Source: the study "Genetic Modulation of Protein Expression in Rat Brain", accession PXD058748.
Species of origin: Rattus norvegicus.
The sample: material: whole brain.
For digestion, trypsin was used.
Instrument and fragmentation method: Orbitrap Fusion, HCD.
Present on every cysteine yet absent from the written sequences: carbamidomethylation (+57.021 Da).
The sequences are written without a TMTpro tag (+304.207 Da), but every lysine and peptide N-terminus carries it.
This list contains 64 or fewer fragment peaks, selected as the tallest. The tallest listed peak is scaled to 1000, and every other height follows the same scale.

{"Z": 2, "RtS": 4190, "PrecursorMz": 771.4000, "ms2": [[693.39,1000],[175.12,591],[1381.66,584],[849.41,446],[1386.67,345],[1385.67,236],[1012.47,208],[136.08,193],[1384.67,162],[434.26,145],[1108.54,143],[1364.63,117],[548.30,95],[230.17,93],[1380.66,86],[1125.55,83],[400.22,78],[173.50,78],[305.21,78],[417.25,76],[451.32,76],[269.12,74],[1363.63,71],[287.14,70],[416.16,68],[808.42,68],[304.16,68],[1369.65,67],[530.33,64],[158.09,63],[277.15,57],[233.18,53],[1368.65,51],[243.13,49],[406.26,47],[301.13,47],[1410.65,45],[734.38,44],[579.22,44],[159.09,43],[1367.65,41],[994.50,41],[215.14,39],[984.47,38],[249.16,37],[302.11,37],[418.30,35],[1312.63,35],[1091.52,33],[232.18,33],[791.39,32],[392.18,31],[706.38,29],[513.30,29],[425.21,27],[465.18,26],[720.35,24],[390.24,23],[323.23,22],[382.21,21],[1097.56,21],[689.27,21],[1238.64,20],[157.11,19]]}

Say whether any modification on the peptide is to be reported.
No reportable modification.

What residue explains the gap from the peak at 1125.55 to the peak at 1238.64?
The residue mass of leucine or isoleucine (L/I) is 113.08, which matches the gap of 113.09.

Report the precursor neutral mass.
It is 1540.785 Da, since (m/z − 1.00728) × 2 gives that value.

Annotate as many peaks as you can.
y1	175.12
y2	304.16
y3	417.25
y4	530.33
y5	693.39
y6	808.42
y7	994.50
y8	1108.54
b1	434.26
b2	548.30
b3	734.38
b4	849.41
b5	1012.47
b6	1125.55
b7	1238.64
y1-H2O	157.11
y1-NH3	158.09
y2-NH3	287.14
y3-NH3	400.22
y4-NH3	513.30
y6-NH3	791.39
y8-NH3	1091.52
a1	406.26
a3	706.38
a5	984.47
a6	1097.56
LE-CO internal	215.14
LE internal	243.13
YL-CO internal	249.16
YL internal	277.15
NW internal	301.13
WD internal	302.11
YLL internal	390.24
DYL internal	392.18
NWD internal	416.16
WDY internal	465.18
NWDY internal	579.22
immonium Y	136.08
immonium W	159.09
intact tag	305.21

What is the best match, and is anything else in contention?
ENWDYLLER
Reliability: 0.99